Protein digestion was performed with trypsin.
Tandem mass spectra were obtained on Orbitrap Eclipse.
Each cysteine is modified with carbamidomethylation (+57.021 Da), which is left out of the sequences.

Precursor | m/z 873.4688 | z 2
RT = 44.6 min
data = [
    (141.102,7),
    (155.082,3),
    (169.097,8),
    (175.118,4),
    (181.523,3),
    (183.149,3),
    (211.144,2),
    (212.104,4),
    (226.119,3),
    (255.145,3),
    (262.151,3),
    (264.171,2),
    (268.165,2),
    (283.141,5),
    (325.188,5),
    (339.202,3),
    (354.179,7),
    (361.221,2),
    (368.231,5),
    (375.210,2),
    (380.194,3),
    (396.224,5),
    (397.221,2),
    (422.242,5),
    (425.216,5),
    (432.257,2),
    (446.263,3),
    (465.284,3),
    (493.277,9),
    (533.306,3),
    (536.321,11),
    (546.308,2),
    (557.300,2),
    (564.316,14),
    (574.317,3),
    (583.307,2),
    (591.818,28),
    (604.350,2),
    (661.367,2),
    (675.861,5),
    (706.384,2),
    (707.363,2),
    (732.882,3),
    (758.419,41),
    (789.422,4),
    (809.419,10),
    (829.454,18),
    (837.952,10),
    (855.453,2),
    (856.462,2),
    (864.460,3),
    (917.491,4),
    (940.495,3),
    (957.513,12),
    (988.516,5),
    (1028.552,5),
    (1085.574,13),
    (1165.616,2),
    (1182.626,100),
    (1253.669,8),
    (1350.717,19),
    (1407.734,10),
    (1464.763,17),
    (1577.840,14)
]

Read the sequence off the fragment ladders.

A precursor at m/z 873.4688 with charge 2+ means a neutral mass of 1744.923 Da.

Stepping through the y ions from the C-terminus, beginning from water plus a proton (19.018):
y1 175.118: +156.100 = R
y2 262.151: +87.033 = S
y3 361.221: +99.070 = V
y4 432.257: +71.036 = A
y5 533.306: +101.049 = T
y6 604.350: +71.044 = A
y8 758.419: +154.069 = tentatively G + P, order unknown
y9 829.454: +71.035 = A
y10 957.513: +128.059 = Q
y11 1028.552: +71.039 = A
y13 1182.626: +154.074 = tentatively G + P, order unknown
y14 1253.669: +71.043 = A
y15 1350.717: +97.048 = P
y16 1407.734: +57.017 = G
y17 1464.763: +57.029 = G
y18 1577.840: +113.077 = L/I
Taking the last y ion from MH+ leaves 168.09 = tentatively A + P, order unknown

b series | from N-terminus | start H+ (1.007):
b2 169.097: +168.090 = tentatively A + P, order unknown
b4 339.202: +170.105 = tentatively A + V, or G + L/I, order unknown
b5 396.224: +57.022 = G
b6 493.277: +97.053 = P
b7 564.316: +71.039 = A
b8 661.367: +97.051 = P
b? 789.422: +128.055 = tentatively Q, or A + G, order unknown
b? 917.491: +128.069 = Q
b? 988.516: +71.025 = A
b? 1085.574: +97.058 = P

b 661.367 plus y 1028.552 differs from the neutral mass plus two protons by 57.02 = G
b 1085.574 plus y 604.350 differs from the neutral mass plus two protons by 57.01 = G

What the steps support is [168.090 Da]LGGPAPGAQAPGATAVSR; they leave the rest open. I and L are not distinguished.

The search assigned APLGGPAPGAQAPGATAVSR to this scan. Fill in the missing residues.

168.090: AP, 168.090 by calculation
Peptide mass: 1744.922 Da (calculated).

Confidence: very high
Marked peaks: 1182.626 [y13], 758.419 [y8], 591.818 [y13++], 1350.717 [y15], 829.454 [y9], 1464.763 [y17], 564.316 [b7], 1577.840 [y18], 1085.574 [b13], 957.513 [y10], 536.321 [a7], 1407.734 [y16], 837.952 [y19++], 493.277 [b6], 169.097 [b2], 1253.669 [y14], 354.179 [internal PGAQ], 141.102 [a2], 368.231 [a5], 675.861 [y15++], 325.188 [internal PLGG], 283.141 [internal GGPA], 988.516 [b12], 396.224 [b5], 1028.552 [y11], 425.216 [internal PGAQA], 422.242 [internal PLGGP], 212.104 [internal GGP], 789.422 [b10], 175.118 [y1], 917.491 [b11], 226.119 [internal GPA], 465.284 [a6], 183.149 [internal PL-CO], 732.882 [y17++], 864.460 [prec-H2O++], 533.306 [y5], 262.151 [y2], 155.082 [internal GP], 339.202 [b4], 940.495 [y10-NH3], 546.308 [b7-H2O], 268.165 [internal PLG], 264.171 [b3-H2O], 583.307 [y13-NH3++], 661.367 [b8], 211.144 [internal PL], 432.257 [y4], 604.350 [y6], 361.221 [y3]